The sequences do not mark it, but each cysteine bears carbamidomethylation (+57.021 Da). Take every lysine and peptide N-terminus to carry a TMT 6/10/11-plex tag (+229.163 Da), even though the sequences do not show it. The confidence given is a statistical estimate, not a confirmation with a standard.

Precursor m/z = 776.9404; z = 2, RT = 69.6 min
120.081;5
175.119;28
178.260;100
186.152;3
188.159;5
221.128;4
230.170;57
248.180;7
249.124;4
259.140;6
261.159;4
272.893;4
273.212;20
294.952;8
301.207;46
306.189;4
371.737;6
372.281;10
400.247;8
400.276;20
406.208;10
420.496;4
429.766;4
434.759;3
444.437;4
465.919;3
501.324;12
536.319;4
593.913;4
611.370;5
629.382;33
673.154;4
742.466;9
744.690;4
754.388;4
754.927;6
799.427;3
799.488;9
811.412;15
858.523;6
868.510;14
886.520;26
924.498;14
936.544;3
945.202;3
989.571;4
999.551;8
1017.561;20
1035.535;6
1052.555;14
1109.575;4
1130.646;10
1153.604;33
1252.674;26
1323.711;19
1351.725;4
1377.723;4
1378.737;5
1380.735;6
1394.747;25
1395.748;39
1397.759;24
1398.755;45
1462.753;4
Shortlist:
1. AVTQLGSMLFTR, probability 99%
PTMs: only the fixed ones; Calculated mass: 1551.8646 Da; Precursor mass error: +1.1 ppm; Intensity explained: 57%; Bonds covered: 10 of 11; Neutral mass: 1551.866 Da; Order not shown by the fragments: F10-T11
Ions assigned:
* 175.119 = y1
* 536.319 = y4
* 754.388 = y6
* 811.412 = y7
* 406.208 = y7++
* 924.498 = y8
* 1052.555 = y9
* 1153.604 = y10
* 1252.674 = y11
* 301.207 = b1
* 400.276 = b2
* 501.324 = b3
* 629.382 = b4
* 742.466 = b5
* 799.488 = b6
* 886.520 = b7
* 1017.561 = b8
* 1130.646 = b9
* 259.140 = y2-NH3
* 1035.535 = y9-NH3
* 611.370 = b4-H2O
* 868.510 = b7-H2O
* 999.551 = b8-H2O
* 273.212 = a1
* 372.281 = a2
* 858.523 = a7
* 989.571 = a8
* 221.128 = FT-CO internal
* 249.124 = FT internal
* 261.159 = LF internal
* 120.081 = immonium F
* 230.170 = whole tag

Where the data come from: Taxonomy: Cricetulus griseus. Experimental condition: tmt channels: CHO-K1-IgG cells, CHL-YN-IgG cells, lung tissue (triplicates); fraction: 23. Protease used: trypsin. Spectra were recorded on Orbitrap Fusion Lumos using HCD fragmentation.